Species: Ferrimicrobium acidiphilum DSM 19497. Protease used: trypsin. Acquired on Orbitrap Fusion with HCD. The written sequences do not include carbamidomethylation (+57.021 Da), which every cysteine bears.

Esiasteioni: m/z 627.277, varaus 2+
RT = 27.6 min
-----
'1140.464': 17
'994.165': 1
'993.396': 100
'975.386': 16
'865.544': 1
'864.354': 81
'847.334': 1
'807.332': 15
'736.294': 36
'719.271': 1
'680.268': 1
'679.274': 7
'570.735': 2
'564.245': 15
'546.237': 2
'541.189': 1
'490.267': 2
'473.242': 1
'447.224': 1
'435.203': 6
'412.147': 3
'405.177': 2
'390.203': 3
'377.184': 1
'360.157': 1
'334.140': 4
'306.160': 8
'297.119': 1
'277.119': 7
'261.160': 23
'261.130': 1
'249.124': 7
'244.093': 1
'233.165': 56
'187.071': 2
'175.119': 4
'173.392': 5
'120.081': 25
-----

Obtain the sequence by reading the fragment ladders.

The precursor appears at m/z 627.277 with charge 2+; its neutral mass is 1252.539 Da.

y series | from C-terminus | start H2O + H+ (19.018):
y1 175.119: +156.101 = R
y2 306.160: +131.041 = M
y3 435.203: +129.043 = E
y4 564.245: +129.042 = E
y5 679.274: +115.029 = D
y6 736.294: +57.020 = G
y7 807.332: +71.038 = A
y8 864.354: +57.022 = G
y9 993.396: +129.042 = E
y10 1140.464: +147.068 = F
From the end of the y ladder to the whole peptide (MH+): 113.08 = L/I

b series, read from the N-terminus, starting from a proton (1.007):
b2 261.160: +260.153 = tentatively F + L/I, order unknown
b3 390.203: +129.043 = E
b4 447.224: +57.021 = G

The peptide matched here is LFEGAGDEEMR; its mass is calculated as 1252.539 Da. These steps cannot tell L from I.

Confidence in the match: confident
Marked peaks: [(120.081, "immonium F"), (175.119, "y1"), (187.071, "int. EG"), (233.165, "a2"), (244.093, "int. AGD"), (249.124, "int. FE-CO"), (261.160, "b2"), (277.119, "int. FE"), (306.160, "y2"), (334.140, "int. FEG"), (390.203, "b3"), (405.177, "int. FEGA"), (435.203, "y3"), (447.224, "b4"), (546.237, "y4-H2O"), (564.245, "y4"), (570.735, "y10 2+"), (679.274, "y5"), (719.271, "y6-NH3"), (736.294, "y6"), (807.332, "y7"), (847.334, "y8-NH3"), (864.354, "y8"), (975.386, "y9-H2O"), (993.396, "y9"), (1140.464, "y10")]